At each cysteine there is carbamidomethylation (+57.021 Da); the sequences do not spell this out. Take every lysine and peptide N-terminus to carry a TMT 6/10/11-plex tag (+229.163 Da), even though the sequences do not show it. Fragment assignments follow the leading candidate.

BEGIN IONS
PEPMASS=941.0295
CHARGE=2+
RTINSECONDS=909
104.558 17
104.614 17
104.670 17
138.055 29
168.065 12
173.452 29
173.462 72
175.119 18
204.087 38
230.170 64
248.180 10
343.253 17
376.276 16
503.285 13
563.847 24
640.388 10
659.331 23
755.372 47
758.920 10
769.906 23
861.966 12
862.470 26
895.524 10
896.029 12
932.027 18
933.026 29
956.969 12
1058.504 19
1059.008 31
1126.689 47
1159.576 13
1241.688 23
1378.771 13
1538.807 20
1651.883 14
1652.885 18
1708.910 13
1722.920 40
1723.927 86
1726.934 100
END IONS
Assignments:
mz,ion
376.276,y1 +K
640.388,y3 +TY
1126.689,y5 +KE
563.847,y5 2+
1378.771,y7 +HD
1538.807,y8 +C
769.906,y8 2+
343.253,b1 +L
503.285,b2 +C
755.372,b4 +HD
932.027,precursor-H2O 2+
230.170,tag ion
Proposed sequence: LCHDKETYK
P(correct): 0.99
Other candidates: none in contention
Formula: C75[13C]12H140N17[15N]3O23S | Monoisotopic mass: 1880.0435 Da | Bond coverage: 5 of 8 | Species: Homo sapiens | Neutral mass: 1880.044 Da | Order not fixed by the main ion series: H3-D4, K5-E6, T7-Y8

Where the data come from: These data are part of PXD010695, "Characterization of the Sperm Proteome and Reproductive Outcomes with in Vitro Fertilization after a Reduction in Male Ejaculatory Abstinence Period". Sample species: Homo sapiens. The sample: material: sperm from semen; clinical group: normal. Digestion of the proteins employed trypsin. Instrument: Orbitrap Fusion (fragmentation by HCD).